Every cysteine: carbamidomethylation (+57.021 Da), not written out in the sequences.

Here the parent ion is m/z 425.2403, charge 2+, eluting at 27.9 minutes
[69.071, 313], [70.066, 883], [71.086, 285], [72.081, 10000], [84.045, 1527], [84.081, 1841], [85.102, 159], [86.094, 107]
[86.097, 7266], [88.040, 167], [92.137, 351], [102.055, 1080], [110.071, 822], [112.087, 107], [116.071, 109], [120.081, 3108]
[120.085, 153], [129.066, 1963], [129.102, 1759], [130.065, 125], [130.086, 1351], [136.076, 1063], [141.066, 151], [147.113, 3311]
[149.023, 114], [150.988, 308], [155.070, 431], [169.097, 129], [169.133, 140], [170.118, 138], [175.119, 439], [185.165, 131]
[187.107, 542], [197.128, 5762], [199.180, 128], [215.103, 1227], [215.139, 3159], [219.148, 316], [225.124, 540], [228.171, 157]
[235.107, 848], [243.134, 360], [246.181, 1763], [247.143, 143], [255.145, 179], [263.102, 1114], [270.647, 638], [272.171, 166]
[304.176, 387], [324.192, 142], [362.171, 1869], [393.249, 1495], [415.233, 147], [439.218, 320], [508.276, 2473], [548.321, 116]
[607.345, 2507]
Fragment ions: y1 +K = 147.11 | y2 +V = 246.18 | y3 +F = 393.25 | y4 +D = 508.28 | y5 +V = 607.35 | y5^2 = 304.18 | b2 +EI = 243.13 | y1-H2O = 129.10 | y1-NH3 = 130.09 | y2-H2O = 228.17 | b2-H2O = 225.12 | b3-H2O = 324.19 | b4-H2O = 439.22 | a1 = 102.06 | a2 = 215.14 | int(VD-CO) = 187.11 | int(VD) = 215.10 | int(FV-CO) = 219.15 | int(DF-CO) = 235.11 | int(FV) = 247.14 | int(DF) = 263.10 | int(VDF) = 362.17 | immonium V = 72.08 | immonium E-H2O = 84.05 | immonium K-NH3 = 84.08 | immonium L/I = 86.10 | immonium D = 88.04 | immonium F = 120.08
Assignment: EIVDFVK, almost certain, 98%
PTMs: none | Intensity explained: 77% | Measured neutral mass: 848.466 Da

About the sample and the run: The sample under study is from Roseburia intestinalis L1-82. The digest was prepared with trypsin. MS instrument: Q Exactive | fragmentation: HCD.